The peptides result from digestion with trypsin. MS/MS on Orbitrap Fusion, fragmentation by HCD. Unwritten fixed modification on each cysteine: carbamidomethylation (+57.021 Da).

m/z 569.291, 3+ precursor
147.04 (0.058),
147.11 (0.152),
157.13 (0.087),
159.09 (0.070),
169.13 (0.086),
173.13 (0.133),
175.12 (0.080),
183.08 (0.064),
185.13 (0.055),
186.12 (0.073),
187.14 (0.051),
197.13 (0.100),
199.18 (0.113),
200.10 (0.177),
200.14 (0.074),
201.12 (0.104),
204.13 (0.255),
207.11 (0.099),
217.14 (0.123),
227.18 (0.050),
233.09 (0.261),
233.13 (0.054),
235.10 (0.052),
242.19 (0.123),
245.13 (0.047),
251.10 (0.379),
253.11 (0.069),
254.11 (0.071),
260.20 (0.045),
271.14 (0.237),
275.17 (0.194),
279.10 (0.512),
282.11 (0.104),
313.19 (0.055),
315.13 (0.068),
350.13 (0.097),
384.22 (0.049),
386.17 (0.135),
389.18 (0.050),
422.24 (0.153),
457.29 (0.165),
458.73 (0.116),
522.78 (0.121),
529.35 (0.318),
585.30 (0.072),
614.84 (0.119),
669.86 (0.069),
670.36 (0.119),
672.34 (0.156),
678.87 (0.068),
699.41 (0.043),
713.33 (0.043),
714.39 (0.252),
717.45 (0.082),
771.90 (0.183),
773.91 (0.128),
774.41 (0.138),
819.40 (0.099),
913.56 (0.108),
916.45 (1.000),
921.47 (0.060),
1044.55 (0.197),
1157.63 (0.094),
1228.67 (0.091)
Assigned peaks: y1 +K at 147.11 | y2 +G at 204.13 | y3 +A at 275.17 | y4 +F at 422.24 | y5 +Y at 585.30 | y6 +S at 672.34 | y7 +F at 819.40 | y8 +P at 916.45 | y8(2+) at 458.73 | y9 +K at 1044.55 | y9(2+) at 522.78 | y10 +L at 1157.63 | y11 +A at 1228.67 | y11(2+) at 614.84 | y12(2+) +Q at 678.87 | y13(2+) +A at 714.39 | y14(2+) +D at 771.90 | b2 +YD at 279.10 | b3 +A at 350.13 | y2-H2O at 186.12 | y12-H2O(2+) at 669.86 | y12-NH3(2+) at 670.36 | a2 at 251.10 | AL-CO internal at 157.13 | AL internal at 185.13 | AQ internal at 200.10 | PF-CO internal at 217.14 | LK internal at 242.19 | PF internal at 245.13 | AQA internal at 271.14 | QAL internal at 313.19 | DAQ internal at 315.13 | AQAL internal at 384.22 | DAQA internal at 386.17 | PFSYFA internal at 713.33
First choice: YDAQALKPFSYFAGK
Assignment confidence: very high, 99%
Modified residues: none | Formula: C82H116N18O22 | Explained intensity: 67% | Observed mass: 1704.851 Da | Residues the ladder does not order: none